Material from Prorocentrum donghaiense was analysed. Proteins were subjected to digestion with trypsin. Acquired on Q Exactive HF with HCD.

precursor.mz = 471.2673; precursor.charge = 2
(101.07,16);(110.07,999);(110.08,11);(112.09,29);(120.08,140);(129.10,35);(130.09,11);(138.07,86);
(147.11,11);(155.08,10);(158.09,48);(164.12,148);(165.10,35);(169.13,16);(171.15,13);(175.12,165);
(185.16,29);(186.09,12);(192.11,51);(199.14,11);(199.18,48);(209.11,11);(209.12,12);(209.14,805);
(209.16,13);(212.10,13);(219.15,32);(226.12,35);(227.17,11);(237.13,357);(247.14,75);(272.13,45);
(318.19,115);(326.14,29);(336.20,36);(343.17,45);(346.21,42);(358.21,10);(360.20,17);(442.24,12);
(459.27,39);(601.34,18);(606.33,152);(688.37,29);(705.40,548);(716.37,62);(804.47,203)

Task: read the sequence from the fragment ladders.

For precursor m/z 471.2673 and charge 2+: neutral mass 940.520 Da.

The y ladder begins at 19.018 (water plus a proton) and is read from the C-terminus:
y1 175.12: +156.10 = R
y3 360.20: +185.08 = tentatively A + N, or G + Q, order unknown
y4 459.27: +99.07 = V
y5 606.33: +147.06 = F
y6 705.40: +99.07 = V
y7 804.47: +99.07 = V
Last y ion to whole peptide (MH+): 137.06 = H

Here is the b series, read from the N-terminus and starting from a proton (1.007):
b2 237.13: +236.12 = tentatively H + V, order unknown
b3 336.20: +99.07 = V

What the steps support is HVVFV[gap 185.08]R; they leave the rest open.

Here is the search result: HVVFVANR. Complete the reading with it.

185.08 = AN (calculated 185.080)
Its calculated mass is 940.524 Da, and the precursor gives 940.520.

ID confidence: 99%
Interpreted peaks: H immonium at 110.07, R-NH3 immonium at 112.09, F immonium at 120.08, y1-NH3 at 158.09, internal VV-CO at 171.15, y1 at 175.12, internal AN at 186.09, internal VV at 199.14, a2 at 209.14, internal VF-CO at 219.15, b2 at 237.13, internal VF at 247.14, y2-NH3 at 272.13, b3-H2O at 318.19, b3 at 336.20, y3-NH3 at 343.17, internal VVF at 346.21, y3 at 360.20, y4-NH3 at 442.24, y4 at 459.27, y5 at 606.33, y6-NH3 at 688.37, y6 at 705.40, y7 at 804.47